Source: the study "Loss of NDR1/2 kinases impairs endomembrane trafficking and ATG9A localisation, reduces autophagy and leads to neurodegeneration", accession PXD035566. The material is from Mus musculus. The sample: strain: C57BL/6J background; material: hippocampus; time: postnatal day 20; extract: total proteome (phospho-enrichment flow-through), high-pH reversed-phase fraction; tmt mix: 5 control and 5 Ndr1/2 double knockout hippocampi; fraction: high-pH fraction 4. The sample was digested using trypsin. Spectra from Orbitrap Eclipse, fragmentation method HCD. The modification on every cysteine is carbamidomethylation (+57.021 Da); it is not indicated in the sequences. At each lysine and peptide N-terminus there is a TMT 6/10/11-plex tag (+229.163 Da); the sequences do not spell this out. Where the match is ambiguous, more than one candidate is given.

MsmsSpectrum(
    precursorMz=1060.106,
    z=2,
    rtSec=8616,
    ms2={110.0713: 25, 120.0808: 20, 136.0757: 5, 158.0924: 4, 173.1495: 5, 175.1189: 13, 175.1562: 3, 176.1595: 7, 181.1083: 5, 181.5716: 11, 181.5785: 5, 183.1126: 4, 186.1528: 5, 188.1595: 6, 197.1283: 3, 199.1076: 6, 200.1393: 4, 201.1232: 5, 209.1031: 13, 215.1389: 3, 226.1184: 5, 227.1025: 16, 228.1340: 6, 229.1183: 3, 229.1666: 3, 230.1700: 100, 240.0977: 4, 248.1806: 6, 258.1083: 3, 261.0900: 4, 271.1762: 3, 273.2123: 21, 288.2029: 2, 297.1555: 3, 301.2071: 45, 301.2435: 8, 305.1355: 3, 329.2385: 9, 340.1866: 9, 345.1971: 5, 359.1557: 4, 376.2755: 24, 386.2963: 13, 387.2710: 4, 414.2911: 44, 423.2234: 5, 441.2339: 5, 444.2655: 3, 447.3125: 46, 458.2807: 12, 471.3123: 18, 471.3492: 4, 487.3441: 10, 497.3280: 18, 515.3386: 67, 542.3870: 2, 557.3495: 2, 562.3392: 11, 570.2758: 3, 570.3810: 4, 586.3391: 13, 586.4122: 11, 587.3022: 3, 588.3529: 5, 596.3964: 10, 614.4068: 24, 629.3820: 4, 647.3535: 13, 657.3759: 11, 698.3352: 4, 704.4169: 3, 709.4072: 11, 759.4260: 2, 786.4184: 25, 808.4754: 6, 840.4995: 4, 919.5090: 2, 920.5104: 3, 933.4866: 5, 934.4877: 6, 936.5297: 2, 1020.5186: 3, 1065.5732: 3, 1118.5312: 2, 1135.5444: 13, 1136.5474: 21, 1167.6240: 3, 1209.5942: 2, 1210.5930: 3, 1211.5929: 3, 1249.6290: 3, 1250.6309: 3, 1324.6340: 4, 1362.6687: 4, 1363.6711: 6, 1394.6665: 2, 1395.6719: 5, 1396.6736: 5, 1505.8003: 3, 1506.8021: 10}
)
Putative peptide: ALTVPELTQ[Deamidated]QVFDAK, fairly high
Theoretical neutral mass: 2118.1978 Da | Intensity explained: 54% | Bond coverage: 12 of 14 | Organism: Mus musculus
Fragment annotation: imm F at 120.0808, intact tag at 230.1700, a1 at 273.2123, b1 at 301.2071, internal-PEL at 340.1866, internal-TQ[Deamidated]Q at 359.1557, y1 at 376.2755, a2 at 386.2963, b2 at 414.2911, internal-PELT at 441.2339, y2 at 447.3125, a3 at 487.3441, b3-H2O at 497.3280, b3 at 515.3386, y3 at 562.3392, internal-PELTQ[Deamidated] at 570.2758, a4 at 586.4122, b4-H2O at 596.3964, b4 at 614.4068, internal-PELTQ[Deamidated]Q at 698.3352, y4 at 709.4072, y5 at 808.4754, b6 at 840.4995, y6-NH3 at 919.5090, y6-NH3 isotope at 920.5104, y6 at 936.5297, y7 at 1065.5732, y11 at 1505.8003